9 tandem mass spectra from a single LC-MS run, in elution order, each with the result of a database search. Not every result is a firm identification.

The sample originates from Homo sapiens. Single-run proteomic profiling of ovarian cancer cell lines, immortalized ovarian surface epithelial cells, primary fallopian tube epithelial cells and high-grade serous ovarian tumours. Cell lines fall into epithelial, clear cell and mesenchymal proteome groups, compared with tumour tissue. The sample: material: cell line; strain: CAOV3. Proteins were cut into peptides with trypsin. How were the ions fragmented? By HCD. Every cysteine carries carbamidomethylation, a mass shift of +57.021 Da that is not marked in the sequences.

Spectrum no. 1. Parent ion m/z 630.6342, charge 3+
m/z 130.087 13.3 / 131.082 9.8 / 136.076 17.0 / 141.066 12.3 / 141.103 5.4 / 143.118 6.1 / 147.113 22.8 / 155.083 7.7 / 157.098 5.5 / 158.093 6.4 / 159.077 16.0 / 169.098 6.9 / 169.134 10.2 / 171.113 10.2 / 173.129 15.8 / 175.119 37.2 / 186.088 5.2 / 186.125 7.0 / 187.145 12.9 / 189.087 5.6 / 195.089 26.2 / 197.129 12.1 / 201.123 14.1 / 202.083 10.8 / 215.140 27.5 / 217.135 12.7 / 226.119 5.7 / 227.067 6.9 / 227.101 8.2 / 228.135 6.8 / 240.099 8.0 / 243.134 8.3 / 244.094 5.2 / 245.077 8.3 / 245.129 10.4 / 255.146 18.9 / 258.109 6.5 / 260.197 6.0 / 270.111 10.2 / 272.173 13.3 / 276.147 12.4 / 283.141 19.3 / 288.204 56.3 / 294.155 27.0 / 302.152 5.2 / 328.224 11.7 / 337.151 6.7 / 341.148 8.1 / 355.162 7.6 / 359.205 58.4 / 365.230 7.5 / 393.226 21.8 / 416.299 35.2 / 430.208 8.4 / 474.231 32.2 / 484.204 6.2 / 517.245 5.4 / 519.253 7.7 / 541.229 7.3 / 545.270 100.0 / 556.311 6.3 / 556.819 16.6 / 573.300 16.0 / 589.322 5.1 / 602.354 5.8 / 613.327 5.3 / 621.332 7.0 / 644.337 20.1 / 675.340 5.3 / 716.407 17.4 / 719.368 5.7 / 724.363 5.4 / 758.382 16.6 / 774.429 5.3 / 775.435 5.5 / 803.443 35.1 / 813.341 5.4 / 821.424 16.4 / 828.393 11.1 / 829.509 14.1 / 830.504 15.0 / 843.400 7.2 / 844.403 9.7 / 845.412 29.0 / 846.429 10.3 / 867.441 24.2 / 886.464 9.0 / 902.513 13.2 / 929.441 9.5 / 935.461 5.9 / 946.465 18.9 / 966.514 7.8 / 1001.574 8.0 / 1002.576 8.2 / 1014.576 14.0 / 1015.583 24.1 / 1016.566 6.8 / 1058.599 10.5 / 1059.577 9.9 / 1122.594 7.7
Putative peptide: GTEN[Deamidated]GVNGTLTSNVADSPR
Confidence: medium, 65%
Not ruled out: GTENGVN[Deamidated]GTLTSNVADSPR (very low, 30%)
Fragment ions, taking the likeliest candidate: 175.12 y1; 272.17 y2; 359.21 y3; 474.23 y4; 545.27 y5; 644.34 y6; 758.38 y7; 845.41 y8; 946.47 y9; 159.08 b2; 158.09 y1-NH3; 255.15 y2-NH3; 828.39 y8-NH3; 929.44 y9-NH3; 141.07 b2-H2O; 270.11 b3-H2O; 541.23 b6-H2O; 813.34 b9-H2O; 131.08 a2

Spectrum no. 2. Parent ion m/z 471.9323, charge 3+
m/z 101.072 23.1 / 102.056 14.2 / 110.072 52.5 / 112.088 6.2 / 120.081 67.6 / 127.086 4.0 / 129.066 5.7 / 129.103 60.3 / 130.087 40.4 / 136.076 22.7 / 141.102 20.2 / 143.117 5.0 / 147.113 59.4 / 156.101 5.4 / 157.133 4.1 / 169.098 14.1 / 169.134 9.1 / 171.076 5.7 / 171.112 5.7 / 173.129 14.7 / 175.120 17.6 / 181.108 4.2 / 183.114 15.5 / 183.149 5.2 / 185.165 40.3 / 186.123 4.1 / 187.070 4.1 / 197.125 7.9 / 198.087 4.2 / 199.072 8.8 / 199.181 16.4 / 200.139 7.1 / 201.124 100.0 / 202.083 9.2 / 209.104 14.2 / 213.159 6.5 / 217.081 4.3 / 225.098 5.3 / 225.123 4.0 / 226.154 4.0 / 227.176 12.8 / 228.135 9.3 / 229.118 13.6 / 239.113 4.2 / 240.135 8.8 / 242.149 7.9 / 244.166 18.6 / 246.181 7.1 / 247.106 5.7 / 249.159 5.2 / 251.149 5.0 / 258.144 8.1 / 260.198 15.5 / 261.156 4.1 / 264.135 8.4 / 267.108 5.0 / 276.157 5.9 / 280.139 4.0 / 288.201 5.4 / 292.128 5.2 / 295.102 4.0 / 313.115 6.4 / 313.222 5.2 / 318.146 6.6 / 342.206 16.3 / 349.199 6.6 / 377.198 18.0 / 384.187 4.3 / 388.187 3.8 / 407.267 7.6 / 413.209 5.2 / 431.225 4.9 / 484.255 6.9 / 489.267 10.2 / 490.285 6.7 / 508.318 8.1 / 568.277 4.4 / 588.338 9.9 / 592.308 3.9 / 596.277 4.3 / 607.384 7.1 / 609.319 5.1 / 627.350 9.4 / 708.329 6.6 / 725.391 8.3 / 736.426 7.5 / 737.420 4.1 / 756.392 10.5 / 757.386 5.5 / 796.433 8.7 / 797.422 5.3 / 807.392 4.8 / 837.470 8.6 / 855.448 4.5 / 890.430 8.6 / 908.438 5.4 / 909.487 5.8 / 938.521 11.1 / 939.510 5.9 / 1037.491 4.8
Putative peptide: VIQ[Deamidated]YLAHVASSPK
Confidence: fairly high, 95%
Fragment ions: 147.11 y1; 244.17 y2; 489.27 y5; 588.34 y6; 725.39 y7; 796.43 y8; 213.16 b2; 342.21 b3; 129.10 y1-H2O; 130.09 y1-NH3; 226.15 y2-H2O; 592.31 y11-H2O++; 185.17 a2; 240.14 VAS-H2O internal; 258.14 VAS internal; 110.07 imm(H); 136.08 imm(Y)
Probably co-isolated: VPAAHTTEVTFLK, 3+, precursor 471.93. Ions: 260.20 y2; 407.27 y3; 508.32 y4; 607.38 y5; 736.43 y6; 837.47 y7; 938.52 y8

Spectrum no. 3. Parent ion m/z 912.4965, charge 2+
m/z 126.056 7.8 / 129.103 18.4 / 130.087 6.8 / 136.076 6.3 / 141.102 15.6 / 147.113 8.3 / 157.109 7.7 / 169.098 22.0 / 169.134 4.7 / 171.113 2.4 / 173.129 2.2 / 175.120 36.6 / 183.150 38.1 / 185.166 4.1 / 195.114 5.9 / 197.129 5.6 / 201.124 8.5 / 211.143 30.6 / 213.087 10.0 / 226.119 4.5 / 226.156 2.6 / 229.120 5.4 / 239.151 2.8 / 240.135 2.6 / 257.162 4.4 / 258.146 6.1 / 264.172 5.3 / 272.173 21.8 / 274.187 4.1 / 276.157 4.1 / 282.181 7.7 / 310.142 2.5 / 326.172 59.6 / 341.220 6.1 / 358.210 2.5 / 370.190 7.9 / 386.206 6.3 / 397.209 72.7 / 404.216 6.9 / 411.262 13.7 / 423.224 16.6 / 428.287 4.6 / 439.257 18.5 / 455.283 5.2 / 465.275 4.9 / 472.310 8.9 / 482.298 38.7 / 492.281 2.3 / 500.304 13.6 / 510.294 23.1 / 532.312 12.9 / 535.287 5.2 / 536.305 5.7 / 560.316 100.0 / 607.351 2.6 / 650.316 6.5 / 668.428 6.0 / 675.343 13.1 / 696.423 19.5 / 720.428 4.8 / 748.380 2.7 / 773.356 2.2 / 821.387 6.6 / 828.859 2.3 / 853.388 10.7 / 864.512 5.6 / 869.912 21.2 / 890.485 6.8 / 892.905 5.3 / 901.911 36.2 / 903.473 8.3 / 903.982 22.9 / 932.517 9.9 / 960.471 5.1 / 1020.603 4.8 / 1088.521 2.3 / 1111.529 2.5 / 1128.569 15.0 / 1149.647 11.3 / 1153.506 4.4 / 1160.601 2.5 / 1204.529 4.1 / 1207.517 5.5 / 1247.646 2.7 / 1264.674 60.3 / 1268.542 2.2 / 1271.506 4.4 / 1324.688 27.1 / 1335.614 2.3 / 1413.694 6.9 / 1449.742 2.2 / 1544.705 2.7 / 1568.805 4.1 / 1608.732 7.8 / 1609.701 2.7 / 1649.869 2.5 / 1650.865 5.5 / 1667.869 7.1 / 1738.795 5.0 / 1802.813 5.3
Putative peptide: RVMIPVPAGVEDGQTVR
Confidence: high, 99%
Fragment ions: 175.12 y1; 274.19 y2; 560.32 y5; 675.34 y6; 960.47 y9; 1128.57 y11; 1324.69 y13; 1568.81 y15; 1667.87 y16; 500.30 b4; 696.42 b6; 864.51 b8; 1020.60 b10; 1149.65 b11; 1264.67 b12; 1449.74 b14; 1649.87 b16; 157.11 y1-H2O; 257.16 y2-NH3; 358.21 y3-NH3; 1111.53 y11-NH3; 1650.87 y16-NH3; 239.15 b2-NH3; 370.19 b3-NH3; 1247.65 b12-NH3; 472.31 a4; 668.43 a6; 903.98 parent-NH3++; 226.12 PAG internal; 386.21 GQTV internal
Probably co-isolated: LVQAPLDADGDNVLQEK, 2+, precursor 912.97. Ions: 147.11 y1; 276.16 y2; 341.22 b3; 404.22 y3; 1088.52 y10; 1413.69 y13

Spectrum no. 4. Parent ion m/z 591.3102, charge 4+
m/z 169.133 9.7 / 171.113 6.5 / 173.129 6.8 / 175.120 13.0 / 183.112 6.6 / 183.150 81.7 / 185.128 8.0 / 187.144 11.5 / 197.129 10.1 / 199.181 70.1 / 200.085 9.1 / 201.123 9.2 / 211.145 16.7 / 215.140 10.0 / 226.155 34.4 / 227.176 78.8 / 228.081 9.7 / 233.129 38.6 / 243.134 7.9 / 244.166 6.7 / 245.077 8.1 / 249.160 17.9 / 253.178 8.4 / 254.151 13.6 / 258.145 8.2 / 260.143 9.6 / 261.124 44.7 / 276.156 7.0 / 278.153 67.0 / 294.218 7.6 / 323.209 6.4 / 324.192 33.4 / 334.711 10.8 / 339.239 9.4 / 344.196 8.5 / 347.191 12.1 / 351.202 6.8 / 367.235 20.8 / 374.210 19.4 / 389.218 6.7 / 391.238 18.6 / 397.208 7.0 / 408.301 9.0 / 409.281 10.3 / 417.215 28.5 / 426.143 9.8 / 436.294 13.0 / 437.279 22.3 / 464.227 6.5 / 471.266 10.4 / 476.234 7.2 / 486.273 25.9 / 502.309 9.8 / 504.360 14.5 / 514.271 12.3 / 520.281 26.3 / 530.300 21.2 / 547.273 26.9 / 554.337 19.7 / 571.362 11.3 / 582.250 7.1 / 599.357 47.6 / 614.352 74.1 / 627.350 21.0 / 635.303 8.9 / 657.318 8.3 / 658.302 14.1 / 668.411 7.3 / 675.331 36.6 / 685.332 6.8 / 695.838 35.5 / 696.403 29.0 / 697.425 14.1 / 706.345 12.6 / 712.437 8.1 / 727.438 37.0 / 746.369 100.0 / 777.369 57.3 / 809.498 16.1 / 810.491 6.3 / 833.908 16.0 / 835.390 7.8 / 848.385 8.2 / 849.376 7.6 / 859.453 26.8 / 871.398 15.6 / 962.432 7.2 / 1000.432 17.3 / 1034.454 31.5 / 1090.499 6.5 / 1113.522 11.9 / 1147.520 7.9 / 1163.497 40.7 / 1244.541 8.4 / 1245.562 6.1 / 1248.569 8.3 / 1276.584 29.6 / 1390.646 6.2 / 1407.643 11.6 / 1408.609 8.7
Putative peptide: PKPIPYIYGSRGPTEADELMK
Confidence: high, 99%
Fragment ions: 278.15 y2; 391.24 y3; 520.28 y4; 635.30 y5; 706.35 y6; 835.39 y7; 1090.50 y10; 1390.65 y13; 695.84 y13++; 464.23 y13+++; 777.37 y14++; 833.91 y15++; 226.16 b2; 323.21 b3; 436.29 b4; 696.40 b6; 809.50 b7; 260.14 y2-H2O; 261.12 y2-NH3; 374.21 y3-NH3; 408.30 a4; 668.41 a6; 339.24 KPI internal

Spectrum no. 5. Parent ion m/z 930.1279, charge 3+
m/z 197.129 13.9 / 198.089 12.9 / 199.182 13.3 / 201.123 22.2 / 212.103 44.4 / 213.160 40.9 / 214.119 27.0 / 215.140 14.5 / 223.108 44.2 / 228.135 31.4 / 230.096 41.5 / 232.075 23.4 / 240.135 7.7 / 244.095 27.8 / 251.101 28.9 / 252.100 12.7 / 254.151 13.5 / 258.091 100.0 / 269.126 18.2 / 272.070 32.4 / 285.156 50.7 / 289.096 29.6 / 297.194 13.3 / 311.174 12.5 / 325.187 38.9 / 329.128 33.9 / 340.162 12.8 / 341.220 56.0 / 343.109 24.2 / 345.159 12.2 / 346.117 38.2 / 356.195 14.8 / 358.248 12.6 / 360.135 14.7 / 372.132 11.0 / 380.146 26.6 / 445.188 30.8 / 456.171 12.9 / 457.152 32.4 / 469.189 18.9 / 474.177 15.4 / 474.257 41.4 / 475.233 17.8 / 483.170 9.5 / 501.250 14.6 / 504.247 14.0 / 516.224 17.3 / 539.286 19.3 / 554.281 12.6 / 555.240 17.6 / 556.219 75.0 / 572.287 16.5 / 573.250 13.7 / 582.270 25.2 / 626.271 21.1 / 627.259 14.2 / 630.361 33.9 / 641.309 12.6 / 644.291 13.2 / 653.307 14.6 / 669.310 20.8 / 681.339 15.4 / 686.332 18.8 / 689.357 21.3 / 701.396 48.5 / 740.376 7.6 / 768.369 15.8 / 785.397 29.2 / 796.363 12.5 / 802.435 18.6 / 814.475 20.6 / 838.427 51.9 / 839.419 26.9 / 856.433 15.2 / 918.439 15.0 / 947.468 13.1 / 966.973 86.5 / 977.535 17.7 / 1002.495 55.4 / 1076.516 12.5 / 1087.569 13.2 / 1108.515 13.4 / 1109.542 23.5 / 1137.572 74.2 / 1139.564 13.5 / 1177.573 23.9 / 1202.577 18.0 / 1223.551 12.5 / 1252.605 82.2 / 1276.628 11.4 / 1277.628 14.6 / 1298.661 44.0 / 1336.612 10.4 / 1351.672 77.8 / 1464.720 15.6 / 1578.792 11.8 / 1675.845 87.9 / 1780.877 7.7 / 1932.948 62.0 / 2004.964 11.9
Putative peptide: LVQCANVAPCPNIVDCYIARPTEK
Confidence: high, 99%
Fragment ions: 474.26 y4; 630.36 y5; 701.40 y6; 814.48 y7; 977.54 y8; 1137.57 y9; 1252.61 y10; 1351.67 y11; 1578.79 y13; 1675.85 y14; 838.43 y14++; 918.44 y15++; 1932.95 y16; 966.97 y16++; 1002.50 y17++; 213.16 b2; 341.22 b3; 501.25 b4; 572.29 b5; 686.33 b6; 785.40 b7; 856.43 b8; 554.28 b5-H2O; 669.31 b6-NH3; 768.37 b7-NH3; 839.42 b8-NH3; 285.16 ANV internal; 325.19 PNI internal; 329.13 APC internal; 346.12 CAN internal; 356.20 ANVA internal; 360.14 QCA internal; 372.13 CPN internal; 445.19 CANV internal; 469.19 PCPN internal; 474.18 QCAN internal; 539.29 PNIVD internal; 582.27 PCPNI internal; 681.34 PCPNIV internal

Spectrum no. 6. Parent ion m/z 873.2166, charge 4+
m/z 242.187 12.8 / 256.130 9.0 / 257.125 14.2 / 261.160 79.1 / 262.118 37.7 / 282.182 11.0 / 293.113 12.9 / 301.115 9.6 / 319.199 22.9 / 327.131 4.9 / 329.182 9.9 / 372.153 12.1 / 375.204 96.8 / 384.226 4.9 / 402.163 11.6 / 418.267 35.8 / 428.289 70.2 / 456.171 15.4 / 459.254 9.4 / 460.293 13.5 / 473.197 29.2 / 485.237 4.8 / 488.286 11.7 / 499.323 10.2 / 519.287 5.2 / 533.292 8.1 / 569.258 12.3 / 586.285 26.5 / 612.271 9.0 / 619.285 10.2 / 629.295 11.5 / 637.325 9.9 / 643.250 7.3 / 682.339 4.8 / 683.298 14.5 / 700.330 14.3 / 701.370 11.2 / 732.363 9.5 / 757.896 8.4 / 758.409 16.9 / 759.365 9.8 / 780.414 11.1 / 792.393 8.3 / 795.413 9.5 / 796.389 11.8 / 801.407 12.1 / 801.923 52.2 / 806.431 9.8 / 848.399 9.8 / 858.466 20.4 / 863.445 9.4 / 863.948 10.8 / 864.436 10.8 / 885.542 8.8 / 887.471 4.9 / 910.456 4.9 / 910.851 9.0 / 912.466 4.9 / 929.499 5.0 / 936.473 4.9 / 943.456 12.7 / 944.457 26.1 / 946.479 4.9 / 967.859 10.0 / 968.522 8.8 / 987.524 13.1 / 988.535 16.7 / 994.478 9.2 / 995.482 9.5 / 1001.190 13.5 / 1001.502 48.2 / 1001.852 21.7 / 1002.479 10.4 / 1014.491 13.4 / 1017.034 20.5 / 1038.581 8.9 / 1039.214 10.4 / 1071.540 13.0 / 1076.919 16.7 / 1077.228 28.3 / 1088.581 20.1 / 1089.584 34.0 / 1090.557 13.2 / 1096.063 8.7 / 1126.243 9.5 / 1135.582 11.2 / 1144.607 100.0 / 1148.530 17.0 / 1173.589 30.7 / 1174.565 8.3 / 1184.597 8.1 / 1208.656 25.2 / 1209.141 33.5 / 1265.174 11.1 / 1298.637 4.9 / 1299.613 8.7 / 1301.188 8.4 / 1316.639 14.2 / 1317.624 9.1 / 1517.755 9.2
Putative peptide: IFNITDNAAIKPGTPLYAAHFRPGQYVDVTAK selected as M+1
Confidence: fairly high, 90%
Fragment ions: 319.20 y3; 418.27 y4; 533.29 y5; 795.41 y7; 968.52 y17++; 1017.03 y18++; 1096.06 y20++; 1144.61 y21++; 1208.66 y22++; 1265.17 y23++; 1001.19 y28+++; 1076.92 y30+++; 261.16 b2; 375.20 b3; 488.29 b4; 1135.58 y21-H2O++; 943.46 b9-NH3; 460.29 a4; 256.13 PGT internal; 257.13 NAA internal; 301.12 DNA internal; 329.18 NIT internal; 372.15 DNAA internal; 384.23 KPGT internal; 402.16 TDNA internal; 944.46 b9-NH3 13C

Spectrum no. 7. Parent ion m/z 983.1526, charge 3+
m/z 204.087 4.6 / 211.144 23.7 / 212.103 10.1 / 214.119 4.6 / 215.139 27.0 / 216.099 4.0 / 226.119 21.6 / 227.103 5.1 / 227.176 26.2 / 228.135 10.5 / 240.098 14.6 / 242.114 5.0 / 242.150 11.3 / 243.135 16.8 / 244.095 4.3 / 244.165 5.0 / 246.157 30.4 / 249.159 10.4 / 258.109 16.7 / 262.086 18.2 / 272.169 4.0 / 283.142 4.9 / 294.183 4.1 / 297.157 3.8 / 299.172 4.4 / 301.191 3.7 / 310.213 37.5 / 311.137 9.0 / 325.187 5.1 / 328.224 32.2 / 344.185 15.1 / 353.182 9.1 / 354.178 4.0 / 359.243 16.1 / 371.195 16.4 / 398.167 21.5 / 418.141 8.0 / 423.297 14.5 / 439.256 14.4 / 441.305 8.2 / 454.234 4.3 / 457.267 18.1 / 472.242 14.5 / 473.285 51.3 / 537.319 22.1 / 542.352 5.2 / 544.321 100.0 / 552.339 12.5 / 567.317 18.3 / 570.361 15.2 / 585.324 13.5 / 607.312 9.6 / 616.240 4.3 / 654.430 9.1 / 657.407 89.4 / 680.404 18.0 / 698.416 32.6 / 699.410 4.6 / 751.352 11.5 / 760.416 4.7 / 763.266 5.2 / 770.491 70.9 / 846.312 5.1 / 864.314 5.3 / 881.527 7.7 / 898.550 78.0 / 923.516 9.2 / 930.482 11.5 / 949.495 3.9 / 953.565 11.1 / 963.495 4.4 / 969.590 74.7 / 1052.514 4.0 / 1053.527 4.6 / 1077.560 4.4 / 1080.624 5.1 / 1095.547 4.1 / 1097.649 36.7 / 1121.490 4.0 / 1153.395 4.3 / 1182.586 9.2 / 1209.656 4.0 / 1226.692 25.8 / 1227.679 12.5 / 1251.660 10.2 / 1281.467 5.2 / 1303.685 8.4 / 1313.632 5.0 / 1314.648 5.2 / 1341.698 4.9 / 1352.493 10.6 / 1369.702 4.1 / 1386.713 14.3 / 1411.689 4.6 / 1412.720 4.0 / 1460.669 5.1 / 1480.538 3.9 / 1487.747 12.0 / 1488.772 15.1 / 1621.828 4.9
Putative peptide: LLTLEQPQGDSMM[Oxidation]TCEQAQLLANLAR
Confidence: medium, 80%
Not ruled out: LLTLEQPQGDSM[Oxidation]MTCEQAQLLANLAR (very low, 20%)
Fragment ions, taking the likeliest candidate: 246.16 y2; 359.24 y3; 473.29 y4; 544.32 y5; 657.41 y6; 770.49 y7; 898.55 y8; 969.59 y9; 1097.65 y10; 1226.69 y11; 1386.71 y12; 1487.75 y13; 227.18 b2; 328.22 b3; 441.31 b4; 570.36 b5; 698.42 b6; 923.52 b8; 1095.55 b10; 1182.59 b11; 1313.63 b12; 1460.67 b13; 881.53 y8-NH3; 1080.62 y10-NH3; 1209.66 y11-NH3; 1369.70 y12-NH3; 310.21 b3-H2O; 423.30 b4-H2O; 552.34 b5-H2O; 680.40 b6-H2O; 1077.56 b10-H2O; 542.35 a5; 215.14 LT internal; 226.12 QP internal; 228.14 NL internal; 240.10 EQ-H2O internal; 242.15 QL internal; 243.14 LE internal; 258.11 EQ internal; 262.09 TC internal; 283.14 PQG internal; 299.17 LAN internal; 344.19 TLE internal; 353.18 LEQ-H2O internal; 354.18 QPQ internal; 371.20 LEQ internal; 398.17 PQGD internal; 418.14 CEQ internal; 457.27 LTLE internal; 472.24 TLEQ internal; 616.24 PQGDSM internal

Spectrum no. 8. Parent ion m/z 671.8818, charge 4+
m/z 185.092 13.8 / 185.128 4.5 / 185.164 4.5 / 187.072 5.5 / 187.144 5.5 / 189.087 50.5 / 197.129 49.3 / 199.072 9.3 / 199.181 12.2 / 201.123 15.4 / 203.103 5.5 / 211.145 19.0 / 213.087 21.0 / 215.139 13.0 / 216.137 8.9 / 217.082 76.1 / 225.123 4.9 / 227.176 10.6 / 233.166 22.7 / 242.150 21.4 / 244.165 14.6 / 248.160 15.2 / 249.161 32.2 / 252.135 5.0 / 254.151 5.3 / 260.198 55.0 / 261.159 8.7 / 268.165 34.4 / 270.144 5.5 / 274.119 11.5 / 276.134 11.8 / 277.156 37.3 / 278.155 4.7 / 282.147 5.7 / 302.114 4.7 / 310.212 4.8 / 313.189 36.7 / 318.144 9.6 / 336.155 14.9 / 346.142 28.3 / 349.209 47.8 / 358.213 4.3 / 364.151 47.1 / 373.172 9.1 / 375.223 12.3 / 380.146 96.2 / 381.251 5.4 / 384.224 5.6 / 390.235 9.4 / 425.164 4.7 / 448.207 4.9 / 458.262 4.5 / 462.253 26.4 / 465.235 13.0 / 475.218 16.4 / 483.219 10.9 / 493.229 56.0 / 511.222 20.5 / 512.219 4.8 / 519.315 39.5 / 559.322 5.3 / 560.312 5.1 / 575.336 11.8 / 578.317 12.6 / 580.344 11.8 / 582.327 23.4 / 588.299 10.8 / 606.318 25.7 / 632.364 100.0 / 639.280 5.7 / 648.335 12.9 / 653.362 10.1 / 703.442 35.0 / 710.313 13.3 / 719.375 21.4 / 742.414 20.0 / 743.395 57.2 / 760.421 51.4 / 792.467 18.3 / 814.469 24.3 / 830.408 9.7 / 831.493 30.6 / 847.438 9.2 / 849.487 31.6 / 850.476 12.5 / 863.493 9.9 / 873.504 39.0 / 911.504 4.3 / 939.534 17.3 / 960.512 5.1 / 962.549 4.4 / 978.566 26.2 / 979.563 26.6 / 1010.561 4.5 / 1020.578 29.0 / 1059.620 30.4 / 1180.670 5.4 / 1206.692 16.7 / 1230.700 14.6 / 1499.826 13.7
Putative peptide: SEYLLPVAPSKPTAPIFLQGLSDLK
Confidence: high, 99%
Fragment ions: 260.20 y2; 375.22 y3; 462.25 y4; 575.34 y5; 632.36 y6; 760.42 y7; 873.50 y8; 1020.58 y9; 1230.70 y11; 1499.83 y14; 814.47 y15++; 217.08 b2; 380.15 b3; 493.23 b4; 606.32 b5; 742.41 y7-H2O; 743.40 y7-NH3; 849.49 y16-NH3++; 199.07 b2-H2O; 475.22 b4-H2O; 588.30 b5-H2O; 719.38 b14-NH3++; 189.09 a2; 465.24 a4; 578.32 a5; 185.09 PS internal; 197.13 PV internal; 199.18 LL-CO internal; 201.12 LS internal; 211.15 LP internal; 227.18 LL internal; 233.17 IF-CO internal; 242.15 LQ internal; 249.16 YL-CO internal; 252.14 PTA-H2O internal; 261.16 IF internal; 268.17 PVA internal; 270.14 PTA internal; 277.16 YL internal; 310.21 LPV internal; 313.19 PSK internal; 358.21 PIF internal; 373.17 GLSD internal; 381.25 LPVA internal; 384.22 APSK internal; 580.34 PVAPSK internal; 582.33 PSKPTA internal

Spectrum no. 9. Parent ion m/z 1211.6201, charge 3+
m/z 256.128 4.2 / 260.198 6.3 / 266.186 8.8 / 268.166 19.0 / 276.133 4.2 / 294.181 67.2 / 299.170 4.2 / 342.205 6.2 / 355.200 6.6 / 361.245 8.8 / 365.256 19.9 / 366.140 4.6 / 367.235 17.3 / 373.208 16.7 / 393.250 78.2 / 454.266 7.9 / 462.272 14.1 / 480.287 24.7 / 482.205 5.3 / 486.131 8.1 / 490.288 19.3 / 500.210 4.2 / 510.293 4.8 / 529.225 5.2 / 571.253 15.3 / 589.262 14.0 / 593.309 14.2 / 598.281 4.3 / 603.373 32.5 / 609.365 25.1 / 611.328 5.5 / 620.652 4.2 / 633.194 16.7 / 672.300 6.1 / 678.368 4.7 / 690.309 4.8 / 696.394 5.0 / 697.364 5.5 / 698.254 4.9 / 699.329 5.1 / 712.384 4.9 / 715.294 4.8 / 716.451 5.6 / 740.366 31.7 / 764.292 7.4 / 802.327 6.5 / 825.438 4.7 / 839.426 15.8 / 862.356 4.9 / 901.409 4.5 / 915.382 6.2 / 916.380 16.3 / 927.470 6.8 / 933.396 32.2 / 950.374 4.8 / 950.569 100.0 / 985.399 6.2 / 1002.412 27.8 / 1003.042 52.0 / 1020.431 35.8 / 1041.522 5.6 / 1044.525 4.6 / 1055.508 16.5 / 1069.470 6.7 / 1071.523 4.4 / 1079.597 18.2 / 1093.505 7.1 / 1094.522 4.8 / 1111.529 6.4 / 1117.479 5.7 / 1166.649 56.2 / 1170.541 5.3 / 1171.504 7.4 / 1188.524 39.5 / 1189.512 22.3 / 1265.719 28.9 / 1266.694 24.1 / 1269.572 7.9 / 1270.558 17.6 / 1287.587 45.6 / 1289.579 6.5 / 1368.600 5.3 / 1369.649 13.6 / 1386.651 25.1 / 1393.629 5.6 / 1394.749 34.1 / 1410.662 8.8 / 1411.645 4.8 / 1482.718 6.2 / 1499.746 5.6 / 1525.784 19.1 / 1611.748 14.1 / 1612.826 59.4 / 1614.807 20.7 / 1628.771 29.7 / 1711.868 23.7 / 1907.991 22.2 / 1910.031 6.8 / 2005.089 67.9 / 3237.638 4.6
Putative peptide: AFGPSETNESPAVVLEPPVVSMEVSEPHILETLK
Confidence: high, 99%
Fragment ions: 260.20 y2; 361.25 y3; 490.29 y4; 603.37 y5; 716.45 y6; 950.57 y8; 1079.60 y9; 1166.65 y10; 1265.72 y11; 1394.75 y12; 1525.78 y13; 1612.83 y14; 1711.87 y15; 1907.99 y17; 2005.09 y18; 1003.04 y18++; 276.13 b3; 589.26 b6; 690.31 b7; 933.40 b9; 1020.43 b10; 1117.48 b11; 1188.52 b12; 1287.59 b13; 1386.65 b14; 1499.75 b15; 1628.77 b16; 571.25 b6-H2O; 672.30 b7-H2O; 915.38 b9-H2O; 916.38 b9-NH3; 1002.41 b10-H2O; 1171.50 b12-NH3; 1269.57 b13-H2O; 1270.56 b13-NH3; 1369.65 b14-NH3; 1482.72 b15-NH3; 1611.75 b16-NH3; 256.13 SPA internal; 268.17 PAV internal; 294.18 PPV internal; 342.21 VLE internal; 355.20 SPAV internal; 367.24 PAVV internal; 393.25 PPVV internal; 529.23 PSETN internal; 609.37 PAVVLE internal